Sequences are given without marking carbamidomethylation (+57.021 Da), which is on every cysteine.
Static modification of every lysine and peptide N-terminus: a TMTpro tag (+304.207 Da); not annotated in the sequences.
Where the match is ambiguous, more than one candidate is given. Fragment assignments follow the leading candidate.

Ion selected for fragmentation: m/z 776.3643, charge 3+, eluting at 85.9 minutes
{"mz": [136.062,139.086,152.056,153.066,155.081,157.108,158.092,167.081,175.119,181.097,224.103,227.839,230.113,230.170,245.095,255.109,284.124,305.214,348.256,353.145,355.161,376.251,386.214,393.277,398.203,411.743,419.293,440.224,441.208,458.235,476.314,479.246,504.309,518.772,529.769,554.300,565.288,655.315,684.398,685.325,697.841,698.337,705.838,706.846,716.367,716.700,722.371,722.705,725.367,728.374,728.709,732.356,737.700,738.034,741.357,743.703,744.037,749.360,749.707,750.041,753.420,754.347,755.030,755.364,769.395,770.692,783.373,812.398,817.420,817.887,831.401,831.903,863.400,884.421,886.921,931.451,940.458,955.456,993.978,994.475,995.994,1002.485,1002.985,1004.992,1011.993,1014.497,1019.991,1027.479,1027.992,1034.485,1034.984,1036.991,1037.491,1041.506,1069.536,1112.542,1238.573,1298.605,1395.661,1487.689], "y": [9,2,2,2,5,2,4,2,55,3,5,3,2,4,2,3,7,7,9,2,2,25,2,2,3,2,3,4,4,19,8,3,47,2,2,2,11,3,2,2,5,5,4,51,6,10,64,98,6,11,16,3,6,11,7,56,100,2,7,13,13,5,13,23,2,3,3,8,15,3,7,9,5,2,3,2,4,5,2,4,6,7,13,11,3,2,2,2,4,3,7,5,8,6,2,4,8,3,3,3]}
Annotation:
y1: 175.119
y3^2: 181.097
y4: 458.235
y9^2: 479.246
y10^2: 529.769
y11^2: 565.288
y14^2: 706.846
b1: 376.251
b2: 504.309
y1-18: 157.108
y1-17: 158.092
y4-18: 440.224
y4-17: 441.208
y7-17: 725.367
y8-17: 812.398
y9-17: 940.458
y10-17: 1041.506
y11-17: 1112.542
y13-17: 1298.605
y14-17: 1395.661
y14-18^2: 697.841
y14-17^2: 698.337
y15-98^2: 741.357
y17-98^2: 863.400
b4-64: 684.398
b5-98: 817.420
b18-98^2: 1027.992
a1: 348.256
a2: 476.314
parent-98^3: 743.703
parent-64^3: 755.030
parent-17^3: 770.692
internal PGE: 284.124
internal PGEA: 355.161
tag ion: 305.214
parent-98^3 13C: 744.037
parent-64^3 13C: 755.364
Candidates, best first:
* AQPM(+15.99)S(+79.97)PGEATQSGARPADR, confident
Modified residues: oxidation on M4 and phosphorylation on S5
Formula: C85[13C]7H153N28[15N]2O36PS
Monoisotopic mass: 2326.0698 Da
Matched intensity: 54%
Bond coverage: 9 of 18
Taxon: Homo sapiens
Specificity: one end was not made by the enzyme

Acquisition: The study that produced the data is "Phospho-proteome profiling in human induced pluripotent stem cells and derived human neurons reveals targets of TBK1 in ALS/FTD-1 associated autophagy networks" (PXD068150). Sample source (organism): Homo sapiens. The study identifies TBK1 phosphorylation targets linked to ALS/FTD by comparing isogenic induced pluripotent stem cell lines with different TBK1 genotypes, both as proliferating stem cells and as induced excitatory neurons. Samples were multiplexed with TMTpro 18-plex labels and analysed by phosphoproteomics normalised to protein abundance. Sample conditions: method: TMTpro 18-plex, Orbitrap HCD MS2. Proteolysis: trypsin. How were the ions fragmented? By HCD.